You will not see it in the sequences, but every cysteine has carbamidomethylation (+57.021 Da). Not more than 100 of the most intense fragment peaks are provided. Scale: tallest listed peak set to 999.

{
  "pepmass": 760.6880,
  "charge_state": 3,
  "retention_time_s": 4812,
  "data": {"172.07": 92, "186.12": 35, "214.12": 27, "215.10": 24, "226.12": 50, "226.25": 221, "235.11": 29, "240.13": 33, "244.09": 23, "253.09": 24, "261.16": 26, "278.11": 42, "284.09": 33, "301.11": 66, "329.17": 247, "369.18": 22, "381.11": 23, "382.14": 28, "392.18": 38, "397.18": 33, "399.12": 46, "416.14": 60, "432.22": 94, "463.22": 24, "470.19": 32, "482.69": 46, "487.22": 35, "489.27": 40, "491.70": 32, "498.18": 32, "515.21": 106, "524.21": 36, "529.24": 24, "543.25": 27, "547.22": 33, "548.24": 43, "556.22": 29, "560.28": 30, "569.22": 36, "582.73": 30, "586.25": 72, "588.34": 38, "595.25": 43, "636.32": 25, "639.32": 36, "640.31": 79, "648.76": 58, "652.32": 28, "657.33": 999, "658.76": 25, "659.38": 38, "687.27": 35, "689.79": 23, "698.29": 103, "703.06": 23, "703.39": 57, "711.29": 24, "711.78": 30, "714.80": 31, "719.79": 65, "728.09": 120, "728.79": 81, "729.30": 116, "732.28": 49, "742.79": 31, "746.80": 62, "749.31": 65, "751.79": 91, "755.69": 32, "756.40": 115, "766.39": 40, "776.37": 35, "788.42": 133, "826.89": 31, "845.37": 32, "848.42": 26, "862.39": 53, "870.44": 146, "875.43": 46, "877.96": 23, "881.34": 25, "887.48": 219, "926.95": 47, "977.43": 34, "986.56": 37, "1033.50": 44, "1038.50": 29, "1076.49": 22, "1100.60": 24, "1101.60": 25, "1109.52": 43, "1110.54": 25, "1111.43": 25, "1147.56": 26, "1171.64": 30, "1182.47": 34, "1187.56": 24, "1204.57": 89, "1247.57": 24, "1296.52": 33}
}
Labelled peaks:
m/z 261.16: y2
m/z 432.22: y4
m/z 560.28: y5
m/z 657.33: y6
m/z 329.17: y6(2+)
m/z 756.40: y7
m/z 870.44: y8
m/z 1033.50: y9
m/z 1147.56: y10
m/z 1204.57: y11
m/z 652.32: y12(2+)
m/z 766.39: y14(2+)
m/z 172.07: b2
m/z 301.11: b3
m/z 416.14: b4
m/z 515.21: b5
m/z 586.25: b6
m/z 749.31: b7
m/z 862.39: b8
m/z 977.43: b9
m/z 1076.49: b10
m/z 543.25: y5-17
m/z 640.31: y6-17
m/z 1187.56: y11-17
m/z 284.09: b3-17
m/z 399.12: b4-17
m/z 498.18: b5-17
m/z 569.22: b6-17
m/z 732.28: b7-17
m/z 845.37: b8-17
m/z 487.22: a5
m/z 186.12: internal NV-28
m/z 214.12: internal NV
m/z 215.10: internal DV
m/z 226.12: internal PQ
m/z 235.11: internal AY
m/z 244.09: internal NE
m/z 278.11: internal NY
m/z 392.18: internal YLD
m/z 397.18: internal PQGN
m/z 463.22: internal AYLD
Matches:
#1 GNEDVAYLDVGNYNVPQGNNK - confident
Mods: none | Formula: C97H146N28O36 | Calculated monoisotopic mass: 2279.0455 Da | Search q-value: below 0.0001 | Order not shown by the fragments: G1-N2, G18-N19, N20-K21

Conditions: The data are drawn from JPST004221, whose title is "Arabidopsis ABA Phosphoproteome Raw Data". The biological source of the sample is Arabidopsis thaliana. The sample: strain: Col-0; genotype: wild type; material: root; treatment: abscisic acid (ABA); dose: 50 µM; time: 0 min; extract: phosphopeptide enrichment (HAMMOC). The digest was prepared with trypsin. Recorded with HCD fragmentation (instrument: Q Exactive).